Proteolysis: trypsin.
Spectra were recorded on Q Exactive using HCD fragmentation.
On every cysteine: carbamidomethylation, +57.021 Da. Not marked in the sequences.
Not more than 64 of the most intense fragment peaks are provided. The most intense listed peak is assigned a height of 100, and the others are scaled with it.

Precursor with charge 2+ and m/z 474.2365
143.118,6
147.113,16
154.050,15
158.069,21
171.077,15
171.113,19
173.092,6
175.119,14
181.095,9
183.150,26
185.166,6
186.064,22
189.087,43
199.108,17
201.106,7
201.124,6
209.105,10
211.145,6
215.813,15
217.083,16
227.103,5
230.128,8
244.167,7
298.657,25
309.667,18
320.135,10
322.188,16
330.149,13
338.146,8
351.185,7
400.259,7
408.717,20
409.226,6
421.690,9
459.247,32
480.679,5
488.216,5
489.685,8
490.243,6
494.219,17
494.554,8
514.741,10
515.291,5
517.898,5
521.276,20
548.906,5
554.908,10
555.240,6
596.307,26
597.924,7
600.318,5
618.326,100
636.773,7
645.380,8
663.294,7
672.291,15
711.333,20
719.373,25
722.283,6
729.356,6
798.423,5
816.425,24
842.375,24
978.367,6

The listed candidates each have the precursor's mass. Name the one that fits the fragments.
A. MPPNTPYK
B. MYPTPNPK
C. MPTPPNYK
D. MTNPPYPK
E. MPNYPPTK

MPTPPNYK, labeled C.

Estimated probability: 99%
Ions assigned: 147.113 (y1); 521.276 (y4); 618.326 (y5); 309.667 (y5^2+); 719.373 (y6); 816.425 (y7); 408.717 (y7^2+); 330.149 (b3); 351.185 (y6-H2O^2+); 798.423 (y7-H2O); 201.106 (a2)
Further peaks fit a co-eluting peptide: SEEAHAEDSVMDHHFR/4 at m/z 474.95, with 175.119 (y1); 217.083 (b2); 322.188 (y2); 459.247 (y3); 596.307 (y4); 711.333 (y5); 842.375 (y6)